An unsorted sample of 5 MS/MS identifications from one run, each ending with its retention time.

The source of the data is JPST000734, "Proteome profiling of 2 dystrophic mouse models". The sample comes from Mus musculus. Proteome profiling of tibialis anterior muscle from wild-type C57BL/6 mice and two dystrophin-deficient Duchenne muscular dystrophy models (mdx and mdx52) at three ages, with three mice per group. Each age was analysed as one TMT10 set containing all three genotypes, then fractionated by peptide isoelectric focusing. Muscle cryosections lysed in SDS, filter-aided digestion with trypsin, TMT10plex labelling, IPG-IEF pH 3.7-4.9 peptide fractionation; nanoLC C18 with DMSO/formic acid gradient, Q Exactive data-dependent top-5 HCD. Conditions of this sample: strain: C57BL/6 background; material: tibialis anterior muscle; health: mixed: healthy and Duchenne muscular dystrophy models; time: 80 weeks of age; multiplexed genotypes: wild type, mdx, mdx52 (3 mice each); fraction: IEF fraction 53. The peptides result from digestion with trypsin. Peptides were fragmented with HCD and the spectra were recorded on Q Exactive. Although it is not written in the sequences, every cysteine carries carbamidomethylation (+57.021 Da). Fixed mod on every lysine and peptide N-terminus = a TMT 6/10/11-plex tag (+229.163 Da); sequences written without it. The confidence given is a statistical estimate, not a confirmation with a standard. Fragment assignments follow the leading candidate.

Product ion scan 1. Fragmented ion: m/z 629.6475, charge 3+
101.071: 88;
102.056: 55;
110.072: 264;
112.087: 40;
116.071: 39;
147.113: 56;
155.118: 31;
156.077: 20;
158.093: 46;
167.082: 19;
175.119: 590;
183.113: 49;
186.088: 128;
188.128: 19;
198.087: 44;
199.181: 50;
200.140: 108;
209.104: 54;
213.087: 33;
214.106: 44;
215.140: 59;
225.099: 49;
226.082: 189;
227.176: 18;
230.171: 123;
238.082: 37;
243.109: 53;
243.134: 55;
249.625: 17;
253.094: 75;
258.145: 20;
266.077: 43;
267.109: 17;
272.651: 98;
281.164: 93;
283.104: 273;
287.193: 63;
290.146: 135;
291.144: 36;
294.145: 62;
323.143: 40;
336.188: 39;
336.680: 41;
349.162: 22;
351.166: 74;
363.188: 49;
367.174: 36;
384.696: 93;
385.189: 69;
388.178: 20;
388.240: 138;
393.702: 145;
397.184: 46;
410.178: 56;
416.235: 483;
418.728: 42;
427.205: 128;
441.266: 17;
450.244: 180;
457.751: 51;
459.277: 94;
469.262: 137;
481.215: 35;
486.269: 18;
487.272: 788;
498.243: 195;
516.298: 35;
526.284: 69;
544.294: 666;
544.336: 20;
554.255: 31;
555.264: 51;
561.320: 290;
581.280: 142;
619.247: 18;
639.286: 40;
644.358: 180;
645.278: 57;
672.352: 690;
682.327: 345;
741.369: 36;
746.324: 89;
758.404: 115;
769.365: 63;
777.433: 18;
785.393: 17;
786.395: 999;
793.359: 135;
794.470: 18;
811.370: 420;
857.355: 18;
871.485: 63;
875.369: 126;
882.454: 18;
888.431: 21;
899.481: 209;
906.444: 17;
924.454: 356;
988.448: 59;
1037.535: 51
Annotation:
y1	175.119
y2	290.146
y3	427.205
y3^2	214.106
y4	498.243
y4^2	249.625
y5	645.278
y5^2	323.143
y6	746.324
y7	875.369
y8	988.448
b1	287.193
b2	416.235
b3	487.272
b4	544.294
b5	672.352
b6	786.395
b7	899.481
y1-NH3	158.093
y3-NH3	410.178
y4-NH3	481.215
y5-CH4SO	581.280
y5-CH4SO^2	291.144
y6-CH4SO	682.327
y7-CH4SO	811.370
y7-H2O	857.355
y8-CH4SO	924.454
y9-CH4SO	1037.535
b3-H2O	469.262
b4-H2O	526.284
b6-NH3	769.365
b7-NH3	882.454
a2	388.240
a3	459.277
a4	516.298
a5	644.358
a6	758.404
a7	871.485
internal GQ	186.088
internal LL-CO	199.181
internal AH	209.104
internal LE-CO	215.140
internal HD-CO	225.099
internal LL	227.176
internal QN	243.109
internal LE	243.134
internal HD	253.094
imm. Q	101.071
imm. E	102.056
imm. H	110.072
imm. R-NH3	112.087
intact tag	230.171
What it could be:
- GEAGQNLLETM(+15.99)AHDR, 99%
tR = 27.0 min

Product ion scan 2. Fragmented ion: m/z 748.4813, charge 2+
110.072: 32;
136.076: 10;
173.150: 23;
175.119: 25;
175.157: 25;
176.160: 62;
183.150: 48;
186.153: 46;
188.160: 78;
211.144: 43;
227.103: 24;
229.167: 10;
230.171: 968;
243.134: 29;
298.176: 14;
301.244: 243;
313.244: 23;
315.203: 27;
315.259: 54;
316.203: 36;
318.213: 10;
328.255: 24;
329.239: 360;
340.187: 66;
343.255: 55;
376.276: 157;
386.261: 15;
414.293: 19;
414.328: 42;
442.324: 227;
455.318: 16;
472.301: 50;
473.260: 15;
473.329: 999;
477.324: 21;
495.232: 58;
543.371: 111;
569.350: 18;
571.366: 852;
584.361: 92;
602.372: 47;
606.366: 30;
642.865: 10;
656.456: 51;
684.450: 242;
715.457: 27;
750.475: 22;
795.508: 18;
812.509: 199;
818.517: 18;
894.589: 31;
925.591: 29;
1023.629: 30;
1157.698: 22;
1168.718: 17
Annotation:
y1	376.276
y2	473.329
y3	602.372
y4	715.457
y5	812.509
y6	925.591
y8^2	584.361
b1	329.239
b2	442.324
b3	571.366
b4	684.450
b6	894.589
b7	1023.629
y2-H2O	455.318
a1	301.244
a2	414.328
a3	543.371
a4	656.456
internal IP-CO	183.150
internal IP	211.144
internal EP	227.103
internal LE	243.134
internal EIP	340.187
intact tag	230.171
What it could be:
- VLEIPLEPK, 99%
tR = 54.1 min

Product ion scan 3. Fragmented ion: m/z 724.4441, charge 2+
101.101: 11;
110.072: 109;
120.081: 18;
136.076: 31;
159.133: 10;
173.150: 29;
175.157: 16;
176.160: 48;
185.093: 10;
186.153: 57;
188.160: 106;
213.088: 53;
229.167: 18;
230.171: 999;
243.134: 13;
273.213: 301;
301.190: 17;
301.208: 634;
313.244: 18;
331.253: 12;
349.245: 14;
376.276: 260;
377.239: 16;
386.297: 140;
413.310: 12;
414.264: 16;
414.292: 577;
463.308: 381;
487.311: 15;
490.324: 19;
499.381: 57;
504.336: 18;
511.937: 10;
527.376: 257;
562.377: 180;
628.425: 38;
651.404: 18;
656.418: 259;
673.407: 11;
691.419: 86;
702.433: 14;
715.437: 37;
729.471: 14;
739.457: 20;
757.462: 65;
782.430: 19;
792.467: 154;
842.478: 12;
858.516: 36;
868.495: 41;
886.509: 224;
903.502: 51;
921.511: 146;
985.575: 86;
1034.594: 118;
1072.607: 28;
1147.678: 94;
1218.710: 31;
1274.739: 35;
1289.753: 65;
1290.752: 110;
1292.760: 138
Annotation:
y1	376.276
y2	463.308
y3	562.377
y4	691.419
y5	792.467
y6	921.511
y7	1034.594
y8	1147.678
b1	301.208
b2	414.292
b3	527.376
b4	656.418
b5	757.462
b6	886.509
b7	985.575
b8	1072.607
y4-H2O	673.407
y6-H2O	903.502
b5-H2O	739.457
b6-H2O	868.495
a1	273.213
a2	386.297
a3	499.381
a4	628.425
a5	729.471
a6	858.516
prec-H2O^2	715.437
internal LE	243.134
intact tag	230.171
What it could be:
- ALLETEVSK, 99%
tR = 42.6 min

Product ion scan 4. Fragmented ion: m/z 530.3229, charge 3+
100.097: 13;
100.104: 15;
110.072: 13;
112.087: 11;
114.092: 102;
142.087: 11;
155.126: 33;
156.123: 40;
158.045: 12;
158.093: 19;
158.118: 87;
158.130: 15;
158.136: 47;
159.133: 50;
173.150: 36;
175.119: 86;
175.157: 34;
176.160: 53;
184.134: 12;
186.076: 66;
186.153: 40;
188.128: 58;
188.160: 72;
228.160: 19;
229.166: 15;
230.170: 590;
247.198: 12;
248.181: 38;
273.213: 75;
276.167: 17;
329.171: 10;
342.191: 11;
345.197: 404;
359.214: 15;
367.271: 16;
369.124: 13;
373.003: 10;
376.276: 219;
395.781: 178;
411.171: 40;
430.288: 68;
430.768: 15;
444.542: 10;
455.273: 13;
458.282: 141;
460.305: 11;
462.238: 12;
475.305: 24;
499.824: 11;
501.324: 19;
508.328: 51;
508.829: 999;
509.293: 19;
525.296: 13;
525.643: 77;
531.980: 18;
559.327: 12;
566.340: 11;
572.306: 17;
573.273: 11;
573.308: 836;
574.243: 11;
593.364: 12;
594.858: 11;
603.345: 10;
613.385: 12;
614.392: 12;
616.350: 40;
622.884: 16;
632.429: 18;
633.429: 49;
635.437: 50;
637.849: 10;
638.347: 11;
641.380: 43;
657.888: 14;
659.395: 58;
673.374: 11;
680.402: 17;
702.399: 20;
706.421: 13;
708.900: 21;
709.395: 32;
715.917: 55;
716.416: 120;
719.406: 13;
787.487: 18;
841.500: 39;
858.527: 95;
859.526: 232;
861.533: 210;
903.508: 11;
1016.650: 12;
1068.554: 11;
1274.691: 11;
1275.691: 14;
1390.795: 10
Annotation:
y1	376.276
y2^2	367.271
y3^2	395.781
y4^2	460.305
y5	1016.650
y5^2	508.829
y6^2	566.340
y7^2	622.884
b1	345.197
b2	458.282
b3	573.308
y5-H2O^2	499.824
a2	430.288
internal PEGK	641.380
intact tag	230.170
What it could be:
- DIDPEGKK, 99%
tR = 27.2 min

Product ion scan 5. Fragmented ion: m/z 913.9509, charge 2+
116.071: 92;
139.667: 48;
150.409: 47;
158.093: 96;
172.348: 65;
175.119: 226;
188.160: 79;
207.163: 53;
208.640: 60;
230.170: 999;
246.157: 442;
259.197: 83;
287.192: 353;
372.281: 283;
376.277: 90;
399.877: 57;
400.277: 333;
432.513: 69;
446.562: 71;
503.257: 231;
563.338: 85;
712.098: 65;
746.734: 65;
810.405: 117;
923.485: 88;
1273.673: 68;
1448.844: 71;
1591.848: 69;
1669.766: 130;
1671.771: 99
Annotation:
y1	175.119
y2	246.157
y5	503.257
b1	287.192
b2	400.277
b3	563.338
b5	810.405
b6	923.485
y1-NH3	158.093
a1	259.197
a2	372.281
intact tag	230.170
What it could be:
- GLYSCLASNEAGEAR, 99%
tR = 38.3 min